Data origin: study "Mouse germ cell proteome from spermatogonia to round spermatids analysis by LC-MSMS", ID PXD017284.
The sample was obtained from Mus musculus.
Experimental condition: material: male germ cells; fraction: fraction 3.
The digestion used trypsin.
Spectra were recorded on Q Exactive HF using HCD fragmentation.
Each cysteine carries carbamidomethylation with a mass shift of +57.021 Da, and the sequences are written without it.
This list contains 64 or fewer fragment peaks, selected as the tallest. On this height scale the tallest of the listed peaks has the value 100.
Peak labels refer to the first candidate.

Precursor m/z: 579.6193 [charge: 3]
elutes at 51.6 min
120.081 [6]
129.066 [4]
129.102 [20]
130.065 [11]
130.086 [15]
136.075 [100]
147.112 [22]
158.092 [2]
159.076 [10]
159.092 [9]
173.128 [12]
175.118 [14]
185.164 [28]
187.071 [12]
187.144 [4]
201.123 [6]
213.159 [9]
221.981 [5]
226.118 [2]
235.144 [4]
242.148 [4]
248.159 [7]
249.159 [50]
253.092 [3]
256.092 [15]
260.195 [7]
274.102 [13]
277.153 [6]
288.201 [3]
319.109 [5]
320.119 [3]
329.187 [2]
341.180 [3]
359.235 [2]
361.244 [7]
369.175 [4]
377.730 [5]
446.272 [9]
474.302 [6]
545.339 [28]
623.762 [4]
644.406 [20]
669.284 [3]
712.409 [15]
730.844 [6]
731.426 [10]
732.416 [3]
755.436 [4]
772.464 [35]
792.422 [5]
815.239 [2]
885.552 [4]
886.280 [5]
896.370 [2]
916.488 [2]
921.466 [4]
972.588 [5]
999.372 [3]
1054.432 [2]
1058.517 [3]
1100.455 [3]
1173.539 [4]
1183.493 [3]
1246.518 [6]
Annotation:
| m/z | ion |
|---|---|
| 147.112 | y1 +K |
| 260.195 | y2 +I |
| 361.244 | y3 +T |
| 792.422 | y7 |
| 921.466 | y8 +E |
| 1058.517 | y9 +H |
| 1173.539 | y10 +D |
| 730.844 | y13^2+ +SSI |
| 277.153 | b2 +LY |
| 129.102 | y1-18 |
| 130.086 | y1-17 |
| 249.159 | a2 |
| 256.092 | internal EGS-18 |
| 274.102 | internal EGS |
| 136.075 | immonium Y |
| 159.092 | immonium W |
Hits:
* LYSSIDHEGSTWTIK - 99%
Elemental formula: C78H117N19O26; Monoisotopic mass: 1735.8417 Da; Matched intensity: 45%; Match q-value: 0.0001; From protein: NudC domain-containing protein 1 (Nudcd1, Q6PIP5); Location: 324-338; Species: Mus musculus; Measured neutral mass: 1735.836 Da